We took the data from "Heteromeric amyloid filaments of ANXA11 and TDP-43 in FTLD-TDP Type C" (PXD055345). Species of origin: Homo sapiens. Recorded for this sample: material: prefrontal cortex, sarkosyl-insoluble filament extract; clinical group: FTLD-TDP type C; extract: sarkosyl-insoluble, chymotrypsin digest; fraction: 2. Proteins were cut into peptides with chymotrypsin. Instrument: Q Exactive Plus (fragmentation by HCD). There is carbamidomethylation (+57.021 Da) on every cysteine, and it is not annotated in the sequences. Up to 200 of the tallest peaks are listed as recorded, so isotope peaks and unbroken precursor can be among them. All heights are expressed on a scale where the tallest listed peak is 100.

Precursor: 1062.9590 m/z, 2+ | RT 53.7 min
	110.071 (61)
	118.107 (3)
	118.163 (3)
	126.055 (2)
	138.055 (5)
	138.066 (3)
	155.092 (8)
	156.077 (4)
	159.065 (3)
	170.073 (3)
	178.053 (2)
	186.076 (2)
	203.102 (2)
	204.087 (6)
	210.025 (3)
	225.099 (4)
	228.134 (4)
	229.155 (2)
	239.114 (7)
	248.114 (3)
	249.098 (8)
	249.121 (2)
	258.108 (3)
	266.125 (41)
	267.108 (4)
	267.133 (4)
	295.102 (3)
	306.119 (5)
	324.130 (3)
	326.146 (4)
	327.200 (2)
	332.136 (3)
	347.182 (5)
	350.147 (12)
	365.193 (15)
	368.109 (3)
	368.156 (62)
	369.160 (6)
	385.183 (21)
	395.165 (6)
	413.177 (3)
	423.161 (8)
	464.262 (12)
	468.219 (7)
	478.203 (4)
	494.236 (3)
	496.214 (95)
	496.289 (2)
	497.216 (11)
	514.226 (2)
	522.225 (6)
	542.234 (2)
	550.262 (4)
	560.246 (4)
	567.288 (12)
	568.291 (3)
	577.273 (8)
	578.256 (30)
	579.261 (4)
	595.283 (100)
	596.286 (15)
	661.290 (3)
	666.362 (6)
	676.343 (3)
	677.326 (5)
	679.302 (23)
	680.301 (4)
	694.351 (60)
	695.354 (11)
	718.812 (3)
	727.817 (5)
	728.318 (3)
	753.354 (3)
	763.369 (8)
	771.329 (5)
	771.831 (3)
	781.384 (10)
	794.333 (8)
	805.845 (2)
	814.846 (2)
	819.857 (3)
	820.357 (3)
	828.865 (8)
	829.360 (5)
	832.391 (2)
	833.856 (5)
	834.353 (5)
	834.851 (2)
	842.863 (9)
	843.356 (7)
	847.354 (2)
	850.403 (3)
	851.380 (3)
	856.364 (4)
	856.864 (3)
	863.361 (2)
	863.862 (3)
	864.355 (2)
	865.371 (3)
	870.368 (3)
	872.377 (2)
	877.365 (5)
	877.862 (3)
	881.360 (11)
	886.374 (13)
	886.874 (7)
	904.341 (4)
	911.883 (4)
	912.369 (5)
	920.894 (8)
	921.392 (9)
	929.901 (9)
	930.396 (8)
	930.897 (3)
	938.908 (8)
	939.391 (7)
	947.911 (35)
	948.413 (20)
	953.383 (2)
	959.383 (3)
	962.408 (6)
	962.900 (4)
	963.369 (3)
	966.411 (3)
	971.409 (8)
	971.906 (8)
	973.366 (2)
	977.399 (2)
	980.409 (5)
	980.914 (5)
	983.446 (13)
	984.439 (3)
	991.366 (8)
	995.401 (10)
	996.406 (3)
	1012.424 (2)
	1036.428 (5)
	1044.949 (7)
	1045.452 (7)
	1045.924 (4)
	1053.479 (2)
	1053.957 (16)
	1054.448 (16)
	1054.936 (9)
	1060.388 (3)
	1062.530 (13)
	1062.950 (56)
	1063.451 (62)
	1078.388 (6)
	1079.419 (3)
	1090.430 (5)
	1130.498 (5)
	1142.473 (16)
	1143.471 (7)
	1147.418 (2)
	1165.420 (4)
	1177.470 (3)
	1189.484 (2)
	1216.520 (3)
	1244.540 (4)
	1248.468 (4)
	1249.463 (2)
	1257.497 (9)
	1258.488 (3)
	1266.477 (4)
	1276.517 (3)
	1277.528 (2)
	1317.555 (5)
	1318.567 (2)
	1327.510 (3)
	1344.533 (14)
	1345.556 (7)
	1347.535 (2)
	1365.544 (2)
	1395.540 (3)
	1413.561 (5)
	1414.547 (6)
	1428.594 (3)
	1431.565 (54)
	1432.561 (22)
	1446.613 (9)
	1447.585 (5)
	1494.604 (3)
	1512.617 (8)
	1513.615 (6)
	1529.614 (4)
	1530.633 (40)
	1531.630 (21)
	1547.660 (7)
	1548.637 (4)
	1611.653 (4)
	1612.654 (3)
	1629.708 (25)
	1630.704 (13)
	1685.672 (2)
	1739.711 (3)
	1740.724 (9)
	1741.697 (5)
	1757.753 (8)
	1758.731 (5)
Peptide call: TEHQVVSSDFNSDTHSSTF, 99%
Calculated mass: 2123.9032 Da | Mass error: +0.1 ppm | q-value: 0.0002 | Protein: Glyceraldehyde-3-phosphate dehydrogenase (GAPDH, P04406) | Order not shown by the fragments: none
Ion assignments:
  110.071 immonium H
  203.102 a2
  225.099 int. HS
  228.134 int. QV
  239.114 int. TH
  249.098 int. EH-H2O
  249.121 y2-H2O
  266.125 int. HQ
  267.108 int. EH
  267.133 y2
  326.146 int. THS
  327.200 int. QVV
  350.147 b3-H2O
  365.193 int. HQV
  368.156 b3
  369.160 b3 M+1
  395.165 int. EHQ
  413.177 int. THSS
  464.262 int. HQVV
  468.219 a4
  478.203 b4-H2O
  494.236 int. EHQV
  496.214 b4
  497.216 b4 M+1
  560.246 y5-H2O
  567.288 a5
  568.291 a5 M+1
  577.273 b5-H2O
  578.256 y5
  579.261 y5 M+1
  595.283 b5
  596.286 b5 M+1
  661.290 y6-H2O
  676.343 b6-H2O
  677.326 b6-NH3
  679.302 y6
  680.301 y6 M+1
  694.351 b6
  695.354 b6 M+1
  763.369 b7-H2O
  781.384 b7
  794.333 y7
  833.856 b15-H2O^2
  834.353 b15-NH3^2
  834.851 b15-NH3^2 M+1
  842.863 b15^2
  850.403 b8-H2O
  851.380 b8-NH3
  863.361 y8-H2O
  870.368 y16-H2O^2
  877.365 b16-H2O^2
  877.862 b16-H2O^2 M+1
  881.360 y8
  886.374 b16^2
  886.874 b16^2 M+1
  920.894 b17-H2O^2
  921.392 b17-H2O^2 M+1
  929.901 b17^2
  930.396 b17^2 M+1
  930.897 b17^2 M+2
  938.908 y17-H2O^2
  939.391 y17-NH3^2
  947.911 y17^2
  948.413 y17^2 M+1
  966.411 b9-NH3
  971.409 b18-H2O^2
  971.906 b18-H2O^2 M+1
  977.399 y9-H2O
  980.409 b18^2
  980.914 b18^2 M+1
  983.446 b9
  995.401 y9
  996.406 y9 M+1
  1012.424 y18^2
  1053.957 parent-H2O^2
  1130.498 b10
  1142.473 y10
  1143.471 y10 M+1
  1244.540 b11
  1257.497 y11
  1327.510 y12-NH3
  1344.533 y12
  1413.561 y13-H2O
  1414.547 y13-NH3
  1428.594 b13-H2O
  1431.565 y13
  1432.561 y13 M+1
  1446.613 b13
  1512.617 y14-H2O
  1513.615 y14-H2O M+1
  1530.633 y14
  1531.630 y14 M+1
  1547.660 b14
  1629.708 y15
  1630.704 y15 M+1
  1740.724 y16-NH3
  1757.753 y16